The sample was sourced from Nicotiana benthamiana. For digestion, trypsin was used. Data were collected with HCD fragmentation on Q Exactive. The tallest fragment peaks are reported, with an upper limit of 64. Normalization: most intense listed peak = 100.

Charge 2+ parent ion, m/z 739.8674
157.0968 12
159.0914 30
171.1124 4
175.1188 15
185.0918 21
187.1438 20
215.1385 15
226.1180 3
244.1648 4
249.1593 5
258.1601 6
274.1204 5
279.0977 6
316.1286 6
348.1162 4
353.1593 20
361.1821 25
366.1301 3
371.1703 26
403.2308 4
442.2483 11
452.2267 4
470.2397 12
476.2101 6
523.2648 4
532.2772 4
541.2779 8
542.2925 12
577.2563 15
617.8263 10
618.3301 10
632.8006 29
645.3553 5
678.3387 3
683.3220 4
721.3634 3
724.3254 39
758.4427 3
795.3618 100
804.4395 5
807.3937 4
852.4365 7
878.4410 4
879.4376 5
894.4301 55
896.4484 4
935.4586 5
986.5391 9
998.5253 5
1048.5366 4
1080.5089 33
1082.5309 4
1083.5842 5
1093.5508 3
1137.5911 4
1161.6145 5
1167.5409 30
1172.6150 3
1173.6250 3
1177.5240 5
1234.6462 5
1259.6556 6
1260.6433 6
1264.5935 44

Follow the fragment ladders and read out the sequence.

The neutral mass is 1477.720 Da for the 2+ precursor at m/z 739.8674.

y series, C-terminal end first, starting from the mass of water plus a proton (19.018):
y1 175.1188: +156.1010 = R
y? 361.1821: +186.0633 = a mass that would fit W, or A + D, or E + G
y? 476.2101: +115.0280 = D
y? 577.2563: +101.0462 = T
y? 724.3254: +147.0691 = F
y? 795.3618: +71.0364 = A
y? 894.4301: +99.0683 = V
y? 1080.5089: +186.0788 = W
y? 1167.5409: +87.0320 = S
y? 1264.5935: +97.0526 = P
Remaining mass between the last y ion and MH+: 214.13 = a mass that would fit L/I + T

So far the sequence reads [214.13 Da]PSWVAFTD[186.0633 Da]R, with masses in place of the unread parts.

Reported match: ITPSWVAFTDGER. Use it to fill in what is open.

IT weighs 214.132, for the gap of 214.13.
GE weighs 186.064, for the gap of 186.0633.
Whole peptide: calculated 1477.720 Da, measured 1477.720.

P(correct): 99%
Peak identities: 157.0968 (int PS-28), 159.0914 (immonium W), 171.1124 (int VA), 175.1188 (y1), 185.0918 (int PS), 187.1438 (a2), 215.1385 (b2), 274.1204 (int SW), 353.1593 (int PSW-18), 361.1821 (y3), 371.1703 (int PSW), 470.2397 (int PSWV), 476.2101 (y4), 541.2779 (int PSWVA), 577.2563 (y5), 632.8006 (y11(2+)), 683.3220 (y12(2+)), 724.3254 (y6), 795.3618 (y7), 894.4301 (y8), 1080.5089 (y9), 1167.5409 (y10), 1264.5935 (y11)